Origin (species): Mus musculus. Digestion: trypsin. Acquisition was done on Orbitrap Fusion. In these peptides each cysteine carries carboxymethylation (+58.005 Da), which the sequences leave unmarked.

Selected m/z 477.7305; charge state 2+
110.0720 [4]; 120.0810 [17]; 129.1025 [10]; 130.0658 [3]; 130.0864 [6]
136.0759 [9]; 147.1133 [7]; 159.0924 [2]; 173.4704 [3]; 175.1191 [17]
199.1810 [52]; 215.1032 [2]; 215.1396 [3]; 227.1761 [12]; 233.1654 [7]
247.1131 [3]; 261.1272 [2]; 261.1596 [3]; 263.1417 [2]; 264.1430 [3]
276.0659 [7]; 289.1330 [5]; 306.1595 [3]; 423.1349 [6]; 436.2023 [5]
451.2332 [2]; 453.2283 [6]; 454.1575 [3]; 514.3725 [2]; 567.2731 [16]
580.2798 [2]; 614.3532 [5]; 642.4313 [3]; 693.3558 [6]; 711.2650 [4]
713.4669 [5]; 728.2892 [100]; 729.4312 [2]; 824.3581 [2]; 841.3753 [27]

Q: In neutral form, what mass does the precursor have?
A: 953.446 Da, from (m/z − 1.00728) × 2.

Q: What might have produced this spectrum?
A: LLCNFMR (prob. 0.99)

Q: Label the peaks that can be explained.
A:
ion	m/z
immonium F	120.08
y1	175.12
a2	199.18
b2	227.18
int(CN)	276.07
y2-NH3	289.13
y2	306.16
int(CNF)	423.13
y3-NH3	436.20
y3	453.23
y4	567.27
y5-NH3	711.27
y5	728.29
y6	841.38

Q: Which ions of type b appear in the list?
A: b2.

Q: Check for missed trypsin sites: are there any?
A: The peptide contains none.